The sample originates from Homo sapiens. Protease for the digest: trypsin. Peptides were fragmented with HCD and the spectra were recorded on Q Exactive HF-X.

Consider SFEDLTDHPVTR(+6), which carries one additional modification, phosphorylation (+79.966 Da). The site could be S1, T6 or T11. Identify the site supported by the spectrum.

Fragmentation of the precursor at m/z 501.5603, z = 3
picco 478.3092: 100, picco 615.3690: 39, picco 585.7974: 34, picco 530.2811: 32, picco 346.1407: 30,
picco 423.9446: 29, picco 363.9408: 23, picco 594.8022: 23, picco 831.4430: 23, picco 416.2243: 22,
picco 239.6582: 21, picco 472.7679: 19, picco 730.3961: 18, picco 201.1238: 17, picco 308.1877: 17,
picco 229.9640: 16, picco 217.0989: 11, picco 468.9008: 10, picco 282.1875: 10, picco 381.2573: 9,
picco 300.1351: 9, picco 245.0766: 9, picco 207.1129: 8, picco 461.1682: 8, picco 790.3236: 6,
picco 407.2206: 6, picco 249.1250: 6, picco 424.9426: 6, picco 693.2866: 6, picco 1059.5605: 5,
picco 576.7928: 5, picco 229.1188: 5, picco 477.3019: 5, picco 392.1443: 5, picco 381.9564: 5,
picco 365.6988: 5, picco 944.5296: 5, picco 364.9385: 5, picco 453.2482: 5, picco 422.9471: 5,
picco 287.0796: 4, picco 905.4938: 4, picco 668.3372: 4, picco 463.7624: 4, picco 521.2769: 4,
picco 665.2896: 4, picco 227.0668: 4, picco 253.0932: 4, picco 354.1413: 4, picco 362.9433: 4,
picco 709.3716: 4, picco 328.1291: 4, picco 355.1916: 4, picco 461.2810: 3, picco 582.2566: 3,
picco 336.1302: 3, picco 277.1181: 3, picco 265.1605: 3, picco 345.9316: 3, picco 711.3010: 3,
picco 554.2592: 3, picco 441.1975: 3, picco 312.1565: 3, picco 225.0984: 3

Localized to S1: S(ph)FEDLTDHPVTR(+6). Supporting ion data: y9++ at 530.2811, y10++ at 594.8022 and y7+ at 831.4430. Fit: S1, not T6. Putting the modification on S1 matches y4+ at 478.3092, y9++ at 530.2811 and y5+ at 615.3690; putting it on T11 does not.

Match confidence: 99%
Ions assigned: 282.19 y2+; 381.26 y3+; 478.31 y4+; 239.66 y4++; 615.37 y5+; 308.19 y5++; 730.40 y6+; 365.70 y6++; 831.44 y7+; 416.22 y7++; 944.53 y8+; 472.77 y8++; 1059.56 y9+; 530.28 y9++; 594.80 y10++; 668.34 y11++; 265.16 y2-NH3+; 461.28 y4-NH3+; 407.22 y7-H2O++; 463.76 y8-H2O++; 521.28 y9-H2O++; 585.80 y10-H2O++; 217.10 b2-H3PO4+; 346.14 b3-H3PO4+; 461.17 b4-H3PO4+; 790.32 b7-H3PO4+; 287.08 a2+; 468.90 prec-H3PO4+++; 201.12 VT internal; 225.10 DH-CO internal; 227.07 ED-H2O internal; 229.12 DL internal; 245.08 ED internal; 249.13 FE-CO internal; 253.09 DH internal; 277.12 FE internal; 336.13 TDH-H2O internal; 354.14 TDH internal; 392.14 FED internal